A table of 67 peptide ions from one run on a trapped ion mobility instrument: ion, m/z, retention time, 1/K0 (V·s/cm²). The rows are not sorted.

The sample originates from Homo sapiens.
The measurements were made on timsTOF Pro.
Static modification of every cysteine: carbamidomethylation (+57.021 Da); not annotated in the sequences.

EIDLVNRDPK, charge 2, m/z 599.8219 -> 1/K0 0.928, RT 31.1 min
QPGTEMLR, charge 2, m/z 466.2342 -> 1/K0 0.817, RT 27.9 min
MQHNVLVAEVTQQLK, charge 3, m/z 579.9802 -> 1/K0 0.895, RT 57.6 min
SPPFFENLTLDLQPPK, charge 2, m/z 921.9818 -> 1/K0 1.132, RT 92.8 min
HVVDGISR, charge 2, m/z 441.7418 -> 1/K0 0.815, RT 16.8 min
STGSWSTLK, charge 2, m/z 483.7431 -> 1/K0 0.815, RT 30.9 min
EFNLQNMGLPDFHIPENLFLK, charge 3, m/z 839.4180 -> 1/K0 0.965, RT 104.4 min
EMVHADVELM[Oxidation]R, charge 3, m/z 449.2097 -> 1/K0 0.782, RT 37.6 min
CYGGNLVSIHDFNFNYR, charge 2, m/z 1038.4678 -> 1/K0 1.193, RT 70.0 min
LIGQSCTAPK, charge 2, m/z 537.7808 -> 1/K0 0.864, RT 24.1 min
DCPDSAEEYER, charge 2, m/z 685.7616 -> 1/K0 0.932, RT 27.0 min
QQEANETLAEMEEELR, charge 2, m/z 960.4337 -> 1/K0 1.119, RT 69.1 min
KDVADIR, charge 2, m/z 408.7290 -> 1/K0 0.760, RT 14.7 min
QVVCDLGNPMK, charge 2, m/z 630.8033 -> 1/K0 0.930, RT 42.7 min
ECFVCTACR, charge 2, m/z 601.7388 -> 1/K0 0.892, RT 31.4 min
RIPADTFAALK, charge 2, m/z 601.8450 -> 1/K0 0.920, RT 45.7 min
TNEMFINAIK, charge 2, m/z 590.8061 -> 1/K0 0.903, RT 55.7 min
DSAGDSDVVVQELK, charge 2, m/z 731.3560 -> 1/K0 1.000, RT 51.0 min
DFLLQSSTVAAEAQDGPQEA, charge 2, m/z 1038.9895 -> 1/K0 1.188, RT 76.7 min
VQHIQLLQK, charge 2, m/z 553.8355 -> 1/K0 0.906, RT 31.5 min
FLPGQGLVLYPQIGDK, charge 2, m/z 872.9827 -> 1/K0 1.098, RT 81.1 min
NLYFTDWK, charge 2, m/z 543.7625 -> 1/K0 0.857, RT 62.1 min
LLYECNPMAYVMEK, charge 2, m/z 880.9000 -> 1/K0 1.109, RT 77.6 min
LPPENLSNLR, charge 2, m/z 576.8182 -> 1/K0 0.882, RT 46.0 min
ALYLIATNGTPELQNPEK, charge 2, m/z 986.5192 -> 1/K0 1.176, RT 67.9 min
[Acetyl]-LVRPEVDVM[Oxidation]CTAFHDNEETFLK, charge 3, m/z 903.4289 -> 1/K0 1.015, RT 71.1 min
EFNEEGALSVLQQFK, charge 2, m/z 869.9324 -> 1/K0 1.078, RT 85.9 min
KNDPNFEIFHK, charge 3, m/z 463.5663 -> 1/K0 0.770, RT 37.2 min
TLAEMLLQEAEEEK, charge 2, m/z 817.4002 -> 1/K0 1.062, RT 82.5 min
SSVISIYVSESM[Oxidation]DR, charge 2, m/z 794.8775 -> 1/K0 1.062, RT 58.1 min
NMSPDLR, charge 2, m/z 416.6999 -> 1/K0 0.791, RT 26.0 min
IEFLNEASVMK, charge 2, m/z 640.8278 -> 1/K0 0.953, RT 63.4 min
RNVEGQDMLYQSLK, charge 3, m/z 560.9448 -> 1/K0 0.774, RT 44.8 min
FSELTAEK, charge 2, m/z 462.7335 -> 1/K0 0.800, RT 28.5 min
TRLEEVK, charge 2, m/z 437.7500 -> 1/K0 0.805, RT 8.9 min
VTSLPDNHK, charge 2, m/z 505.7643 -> 1/K0 0.822, RT 11.7 min
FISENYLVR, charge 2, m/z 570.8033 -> 1/K0 0.900, RT 52.3 min
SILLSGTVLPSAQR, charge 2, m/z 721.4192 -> 1/K0 1.017, RT 65.0 min
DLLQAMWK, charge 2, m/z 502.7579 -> 1/K0 0.824, RT 73.7 min
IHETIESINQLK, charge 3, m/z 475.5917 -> 1/K0 0.784, RT 41.5 min
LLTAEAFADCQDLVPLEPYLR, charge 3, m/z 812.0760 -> 1/K0 1.059, RT 98.8 min
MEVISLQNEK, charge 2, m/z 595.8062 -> 1/K0 0.930, RT 45.0 min
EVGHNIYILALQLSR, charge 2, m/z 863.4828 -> 1/K0 1.112, RT 78.4 min
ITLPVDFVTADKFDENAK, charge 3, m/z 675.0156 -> 1/K0 0.943, RT 77.1 min
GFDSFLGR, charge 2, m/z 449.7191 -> 1/K0 0.798, RT 55.6 min
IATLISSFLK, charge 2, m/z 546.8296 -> 1/K0 0.873, RT 80.0 min
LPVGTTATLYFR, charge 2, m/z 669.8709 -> 1/K0 0.985, RT 64.9 min
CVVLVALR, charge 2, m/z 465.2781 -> 1/K0 0.825, RT 48.8 min
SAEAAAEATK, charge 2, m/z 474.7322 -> 1/K0 0.805, RT 3.9 min
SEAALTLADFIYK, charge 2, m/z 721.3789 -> 1/K0 1.006, RT 85.0 min
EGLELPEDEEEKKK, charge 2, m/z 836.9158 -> 1/K0 1.071, RT 31.2 min
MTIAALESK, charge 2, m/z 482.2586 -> 1/K0 0.827, RT 43.8 min
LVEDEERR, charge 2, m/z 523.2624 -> 1/K0 0.848, RT 11.6 min
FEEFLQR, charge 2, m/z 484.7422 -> 1/K0 0.827, RT 45.4 min
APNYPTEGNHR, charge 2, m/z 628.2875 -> 1/K0 0.894, RT 15.9 min
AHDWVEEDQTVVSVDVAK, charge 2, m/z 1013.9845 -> 1/K0 1.166, RT 57.1 min
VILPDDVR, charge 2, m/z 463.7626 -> 1/K0 0.830, RT 44.0 min
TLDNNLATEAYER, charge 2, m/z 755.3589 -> 1/K0 1.021, RT 44.7 min
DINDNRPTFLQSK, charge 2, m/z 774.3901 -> 1/K0 1.031, RT 41.8 min
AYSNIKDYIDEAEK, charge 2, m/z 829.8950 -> 1/K0 1.072, RT 52.4 min
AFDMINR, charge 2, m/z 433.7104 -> 1/K0 0.783, RT 39.2 min
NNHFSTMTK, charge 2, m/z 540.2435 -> 1/K0 0.842, RT 11.9 min
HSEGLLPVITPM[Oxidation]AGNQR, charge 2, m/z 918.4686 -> 1/K0 1.129, RT 55.3 min
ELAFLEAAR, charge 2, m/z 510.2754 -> 1/K0 0.861, RT 59.6 min
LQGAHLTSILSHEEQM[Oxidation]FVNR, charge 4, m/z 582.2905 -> 1/K0 0.843, RT 63.1 min
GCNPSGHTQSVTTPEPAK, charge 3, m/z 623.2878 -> 1/K0 0.839, RT 22.7 min
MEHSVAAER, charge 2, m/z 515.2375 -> 1/K0 0.830, RT 4.9 min